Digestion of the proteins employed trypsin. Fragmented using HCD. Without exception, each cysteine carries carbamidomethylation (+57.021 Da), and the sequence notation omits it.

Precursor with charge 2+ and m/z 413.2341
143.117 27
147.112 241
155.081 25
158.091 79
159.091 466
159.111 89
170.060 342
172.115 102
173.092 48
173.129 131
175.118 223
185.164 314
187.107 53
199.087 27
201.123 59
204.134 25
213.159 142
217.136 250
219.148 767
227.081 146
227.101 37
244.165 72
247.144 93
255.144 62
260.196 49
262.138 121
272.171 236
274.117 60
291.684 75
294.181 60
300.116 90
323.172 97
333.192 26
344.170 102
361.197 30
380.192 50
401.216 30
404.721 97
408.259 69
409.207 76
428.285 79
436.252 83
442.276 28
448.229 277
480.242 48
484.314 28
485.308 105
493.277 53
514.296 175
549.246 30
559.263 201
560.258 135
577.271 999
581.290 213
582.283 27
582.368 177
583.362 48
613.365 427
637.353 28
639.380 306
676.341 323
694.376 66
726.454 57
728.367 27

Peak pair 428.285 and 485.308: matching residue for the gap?
A residue mass of 57.021, that of glycine (G), matches the observed gap of 57.023.

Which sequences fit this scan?
1. WGPGPALK - 99%

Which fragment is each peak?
{"147.112": "y1", "159.091": "immonium W", "260.196": "y2", "291.684": "y6++", "404.721": "prec-NH3++", "428.285": "y4", "485.308": "y5", "639.380": "y7"}
Looks chimeric with: VIVLEPR (2+, m/z 413.26): y1 175.118, b2 213.159, y2 272.171, y3 401.216, y4 514.296, y5 613.365, y6 726.454